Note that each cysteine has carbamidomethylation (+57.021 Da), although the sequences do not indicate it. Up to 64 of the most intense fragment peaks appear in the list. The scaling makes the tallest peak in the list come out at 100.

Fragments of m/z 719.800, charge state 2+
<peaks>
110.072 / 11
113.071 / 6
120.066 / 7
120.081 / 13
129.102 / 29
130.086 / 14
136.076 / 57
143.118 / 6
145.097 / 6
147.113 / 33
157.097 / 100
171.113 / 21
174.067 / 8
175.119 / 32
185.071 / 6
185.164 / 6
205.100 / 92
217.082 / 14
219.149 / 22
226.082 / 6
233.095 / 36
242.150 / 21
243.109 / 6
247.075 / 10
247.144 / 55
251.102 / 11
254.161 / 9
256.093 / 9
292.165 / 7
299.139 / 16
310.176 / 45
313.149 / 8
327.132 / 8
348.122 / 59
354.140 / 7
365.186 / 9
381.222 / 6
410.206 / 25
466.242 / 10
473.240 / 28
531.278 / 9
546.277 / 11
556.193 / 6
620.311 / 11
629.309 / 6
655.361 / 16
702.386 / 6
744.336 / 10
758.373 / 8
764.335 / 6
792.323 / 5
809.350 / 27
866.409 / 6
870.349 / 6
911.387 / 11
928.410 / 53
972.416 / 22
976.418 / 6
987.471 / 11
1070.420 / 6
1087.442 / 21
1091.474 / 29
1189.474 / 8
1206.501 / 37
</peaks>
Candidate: TMDYPRPDNNDT, 99%
Modified residues: none | Elemental formula: C58H87N17O24S | Matched intensity: 36% | Bonds covered: 6 of 11 | Neutral mass: 1437.585 Da
Annotated peaks: 120.066: y1; 136.076: imm(Y); 205.100: a2; 217.082: y2-H2O; 233.095: b2; 327.132: int. PDN; 348.122: b3; 466.242: int. PRPD; 764.335: b6; 911.387: y8-NH3; 928.410: y8; 976.418: b8; 1091.474: y9; 1189.474: y10-NH3; 1206.501: y10

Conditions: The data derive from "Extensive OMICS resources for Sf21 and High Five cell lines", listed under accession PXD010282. Organisms in this study: Spodoptera frugiperda and Trichoplusia ni. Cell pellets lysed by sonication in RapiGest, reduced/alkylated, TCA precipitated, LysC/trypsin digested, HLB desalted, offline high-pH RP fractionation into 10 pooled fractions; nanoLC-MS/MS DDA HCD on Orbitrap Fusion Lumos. Experimental condition: strain: Sf21; material: cells; extract: tryptic peptides, high pH reversed-phase prefractionated; method: MaxQuant Andromeda peak list, HCD FTMS. The digest was prepared with trypsin. The peak lists were processed by MaxQuant, which moves fragments of known charge to their 1+ m/z.